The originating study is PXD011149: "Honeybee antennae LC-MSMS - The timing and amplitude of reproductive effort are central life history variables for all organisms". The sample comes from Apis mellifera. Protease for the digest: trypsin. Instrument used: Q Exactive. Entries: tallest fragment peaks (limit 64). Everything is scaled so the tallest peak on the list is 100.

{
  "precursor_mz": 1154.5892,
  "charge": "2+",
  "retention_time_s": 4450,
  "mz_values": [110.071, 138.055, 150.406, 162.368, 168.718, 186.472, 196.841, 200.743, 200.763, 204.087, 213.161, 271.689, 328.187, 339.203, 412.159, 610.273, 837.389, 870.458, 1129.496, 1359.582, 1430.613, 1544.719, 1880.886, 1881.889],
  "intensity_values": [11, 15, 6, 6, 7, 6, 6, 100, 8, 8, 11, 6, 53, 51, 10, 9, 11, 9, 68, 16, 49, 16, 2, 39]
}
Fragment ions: 1129.496 y9 | 1359.582 y11 +TE | 1430.613 y12 +A | 1881.889 y16 | 213.161 b2 +VI | 328.187 b3 +D
Match: VIDVPLQIATEPTNGVC[+57.0215]YYR, 90%
Mods: carbamidomethylation on C17; Calculated monoisotopic mass: 2307.1569 Da; Precursor error: +3.0 ppm; Cleavages seen: 6 of 19; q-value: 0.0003; From protein: Presequence protease, mitochondrial (413657, A0A7M7H675); Location: 589-608; Taxon: Apis mellifera; Neutral mass: 2307.164 Da